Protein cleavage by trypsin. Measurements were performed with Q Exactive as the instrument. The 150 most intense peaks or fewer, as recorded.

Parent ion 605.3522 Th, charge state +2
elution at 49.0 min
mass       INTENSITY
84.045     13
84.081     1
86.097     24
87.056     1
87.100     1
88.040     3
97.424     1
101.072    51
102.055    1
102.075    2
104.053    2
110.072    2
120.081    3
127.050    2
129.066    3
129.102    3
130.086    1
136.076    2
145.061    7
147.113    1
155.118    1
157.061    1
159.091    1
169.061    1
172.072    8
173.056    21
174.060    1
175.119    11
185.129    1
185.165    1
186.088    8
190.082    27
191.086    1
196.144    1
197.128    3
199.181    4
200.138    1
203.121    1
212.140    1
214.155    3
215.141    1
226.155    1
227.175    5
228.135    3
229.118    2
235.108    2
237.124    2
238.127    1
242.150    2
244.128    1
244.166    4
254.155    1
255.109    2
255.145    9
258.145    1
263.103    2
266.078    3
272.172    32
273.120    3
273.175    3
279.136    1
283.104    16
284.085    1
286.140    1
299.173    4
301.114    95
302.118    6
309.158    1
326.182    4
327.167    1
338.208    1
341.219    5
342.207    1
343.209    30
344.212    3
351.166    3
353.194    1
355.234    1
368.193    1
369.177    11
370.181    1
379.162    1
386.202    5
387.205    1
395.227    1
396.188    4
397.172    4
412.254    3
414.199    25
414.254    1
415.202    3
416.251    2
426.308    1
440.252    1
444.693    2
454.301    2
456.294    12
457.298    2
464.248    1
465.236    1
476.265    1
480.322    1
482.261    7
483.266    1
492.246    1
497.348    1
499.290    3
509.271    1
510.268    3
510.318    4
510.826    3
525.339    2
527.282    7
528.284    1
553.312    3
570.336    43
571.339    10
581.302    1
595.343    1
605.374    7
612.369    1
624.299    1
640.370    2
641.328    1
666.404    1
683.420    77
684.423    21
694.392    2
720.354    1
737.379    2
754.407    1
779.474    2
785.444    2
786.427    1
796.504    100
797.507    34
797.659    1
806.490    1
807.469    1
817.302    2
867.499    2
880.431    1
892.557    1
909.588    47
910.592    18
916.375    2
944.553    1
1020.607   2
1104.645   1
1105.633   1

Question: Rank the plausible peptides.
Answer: DGQILLNIAPR
Reliability: 99%

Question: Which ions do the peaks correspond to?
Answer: imm(Q-NH3) 84.045; imm(L/I) 86.097; imm(N) 87.056; imm(L/I)+i 87.100; a1 88.040; imm(Q) 101.072; imm(Q)+i 102.075; a2 145.061; b2 173.056; b2+i 174.060; y1 175.119; IA internal 185.129; GQ internal 186.088; IL-CO internal 199.181; LN-CO internal 200.138; QI-CO internal 214.155; IL internal 227.175; LN internal 228.135; QI internal 242.150; y2-NH3 255.145; y2 272.172; a3 273.120; y2+i 273.175; b3-H2O 283.104; b3-NH3 284.085; GQI internal 299.173; b3 301.114; b3+i 302.118; y3-NH3 326.182; LLN internal 341.219; y3 343.209; y3+i 344.212; QIL internal 355.234; a4 386.202; a4+i 387.205; b4-H2O 396.188; b4-NH3 397.172; GQIL internal 412.254; b4 414.199; b4+i 415.202; ILLN internal 454.301; y4 456.294; y4+i 457.298; a5 499.290; b5-H2O 509.271; b5 527.282; b5+i 528.284; y5-NH3 553.312; y5 570.336; y5+i 571.339; a6 612.369; b6 640.370; y6 683.420; y6+i 684.423; b7-NH3 737.379; b7 754.407; y7-NH3 779.474; y7 796.504; y7+i 797.507; b8 867.499; y8-NH3 892.557; y8 909.588; y8+i 910.592